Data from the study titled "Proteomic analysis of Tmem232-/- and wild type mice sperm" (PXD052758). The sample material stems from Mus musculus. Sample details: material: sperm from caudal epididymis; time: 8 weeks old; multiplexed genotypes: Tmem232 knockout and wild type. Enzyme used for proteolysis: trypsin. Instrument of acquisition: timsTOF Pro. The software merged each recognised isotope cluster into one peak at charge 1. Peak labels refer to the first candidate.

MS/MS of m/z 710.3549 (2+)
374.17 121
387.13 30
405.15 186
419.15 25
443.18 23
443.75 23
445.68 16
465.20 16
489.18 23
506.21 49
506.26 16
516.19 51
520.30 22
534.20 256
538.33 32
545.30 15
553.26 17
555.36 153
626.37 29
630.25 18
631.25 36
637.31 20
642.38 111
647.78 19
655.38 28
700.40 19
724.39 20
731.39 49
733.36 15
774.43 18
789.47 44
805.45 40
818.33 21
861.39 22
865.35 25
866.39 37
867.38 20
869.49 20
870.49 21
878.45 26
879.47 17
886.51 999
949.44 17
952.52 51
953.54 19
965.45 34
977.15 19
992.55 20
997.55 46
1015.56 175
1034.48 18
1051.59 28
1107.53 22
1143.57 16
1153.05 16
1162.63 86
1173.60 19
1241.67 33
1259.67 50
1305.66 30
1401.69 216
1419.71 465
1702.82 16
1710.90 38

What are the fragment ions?
555.36 y5
642.38 y6 +S
789.47 y7 +F
886.51 y8 +P
443.75 y8^2+
1015.56 y9 +E
1162.63 y10 +F
1259.67 y11 +P
405.15 b3 +C[Carbamidomethyl]PF
534.20 b4 +E
631.25 b5 +P
865.35 b7 +FS
538.33 y5-17
869.49 y8-17
997.55 y9-18
1241.67 y11-18
516.19 b4-18
506.21 a4
1419.71 p
374.17 internal-PFE
655.38 internal-PFSPLL
870.49 y8-17 13C

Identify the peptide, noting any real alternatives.
C[Carbamidomethyl]PFEPFSPLLGR, probability 99%